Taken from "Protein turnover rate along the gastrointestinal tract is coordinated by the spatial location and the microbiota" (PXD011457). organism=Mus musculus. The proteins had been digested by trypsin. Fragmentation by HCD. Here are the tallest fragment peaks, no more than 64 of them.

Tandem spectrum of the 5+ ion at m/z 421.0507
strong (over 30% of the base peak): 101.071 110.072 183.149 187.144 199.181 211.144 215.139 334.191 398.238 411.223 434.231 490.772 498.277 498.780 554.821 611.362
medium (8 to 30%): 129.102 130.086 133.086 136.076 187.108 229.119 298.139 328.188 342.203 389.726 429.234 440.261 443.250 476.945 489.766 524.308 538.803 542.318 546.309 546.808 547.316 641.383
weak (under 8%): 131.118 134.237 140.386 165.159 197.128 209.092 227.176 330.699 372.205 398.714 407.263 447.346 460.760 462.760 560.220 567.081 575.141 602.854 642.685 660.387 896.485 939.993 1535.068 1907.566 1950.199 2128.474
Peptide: TLIDVLQPLIAEHQARRK (confident, 99%)
Modified residues: none; Elemental formula: C93H161N29O26; Monoisotopic mass: 2100.2168 Da; Error: +0.2 ppm; Explained intensity: 69%; Observed mass: 2100.217 Da; Residues the ladder does not order: T1-L2, I3-D4, L6-Q7, H13-K18
Ions assigned: 101.071 [Q immonium]; 110.072 [H immonium]; 129.102 [y1-H2O]; 130.086 [y1-NH3]; 183.149 [int(PL-CO)]; 187.144 [a2]; 197.128 [b2-H2O]; 199.181 [int(LI-CO)]; 211.144 [int(PL)]; 215.139 [b2]; 227.176 [int(LI)]; 229.119 [int(ID)]; 328.188 [int(IDV)]; 342.203 [int(LID)]; 389.726 [y6-NH3(2+)]; 398.238 [y6(2+)]; 440.261 [y11(3+)]; 443.250 [b4]; 462.760 [y7(2+)]; 489.766 [y8-NH3(2+)]; 498.277 [y8(2+)]; 498.780 [y8(2+) iso1]; 524.308 [b5-H2O]; 542.318 [b5]; 546.309 [y9-NH3(2+)]; 554.821 [y9(2+)]; 602.854 [y10-NH3(2+)]; 611.362 [y10(2+)]; 641.383 [y5-NH3]